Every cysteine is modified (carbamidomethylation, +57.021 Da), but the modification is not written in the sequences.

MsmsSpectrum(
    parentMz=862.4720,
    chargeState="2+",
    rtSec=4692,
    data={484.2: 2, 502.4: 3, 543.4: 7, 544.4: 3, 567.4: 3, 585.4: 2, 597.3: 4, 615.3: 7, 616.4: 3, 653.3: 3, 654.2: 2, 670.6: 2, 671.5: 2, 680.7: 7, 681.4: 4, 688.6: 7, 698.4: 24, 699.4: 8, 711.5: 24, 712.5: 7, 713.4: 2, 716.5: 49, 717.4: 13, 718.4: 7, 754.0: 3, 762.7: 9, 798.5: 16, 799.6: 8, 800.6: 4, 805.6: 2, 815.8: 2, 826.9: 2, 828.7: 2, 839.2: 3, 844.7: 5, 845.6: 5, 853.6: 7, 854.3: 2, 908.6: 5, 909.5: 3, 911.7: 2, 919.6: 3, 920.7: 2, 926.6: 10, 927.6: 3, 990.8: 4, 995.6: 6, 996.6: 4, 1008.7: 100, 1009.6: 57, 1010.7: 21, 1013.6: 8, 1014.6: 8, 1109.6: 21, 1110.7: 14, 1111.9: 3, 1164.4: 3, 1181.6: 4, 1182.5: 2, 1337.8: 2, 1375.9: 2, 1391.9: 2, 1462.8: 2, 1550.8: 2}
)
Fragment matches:
  543.4 y5
  711.5 y7 +PA
  798.5 y8 +S
  1008.7 y10 +PL
  1109.6 y11 +T
  1337.8 y13 +DL
  762.7 y14++ +W
  502.4 b4
  615.3 b5 +L
  716.5 b6 +T
  926.6 b8 +PL
  1013.6 b9 +S
  1181.6 b11 +PA
  1391.9 b13 +PL
  1462.8 b14 +A
  698.4 b6-H2O
  908.6 b8-H2O
  995.6 b9-H2O
  688.6 a6
  853.6 precursor-H2O++
  544.4 y5 isotope
  616.4 b5 isotope
  699.4 b6-H2O isotope
  712.5 y7 isotope
  717.4 b6 isotope
  799.6 y8 isotope
  909.5 b8-H2O isotope
  927.6 b8 isotope
  996.6 b9-H2O isotope
  1009.6 y10 isotope
  1182.5 b11 isotope
Best match: SLWDLTPLSPAPLASR
Posterior probability: 99%
Other possibilities: -
Mods: none; Formula: C79H126N20O23; Intensity explained: 76%; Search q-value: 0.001; Taxon: Mus musculus; Measured neutral mass: 1722.929 Da; Order not shown by the fragments: S1-L2, P7-L8, P10-A11, P12-L13, S15-R16

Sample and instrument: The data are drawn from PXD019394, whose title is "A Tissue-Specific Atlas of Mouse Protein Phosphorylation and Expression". Material from Mus musculus was analysed. The sample: run type: fraction series; material: brain; extract: whole proteome, in-gel tryptic digest; fraction: 1. The peptides come from proteins digested with trypsin. Which instrument and fragmentation? LTQ Orbitrap and CID. The fragment scans are low resolution (about ±0.5 m/z).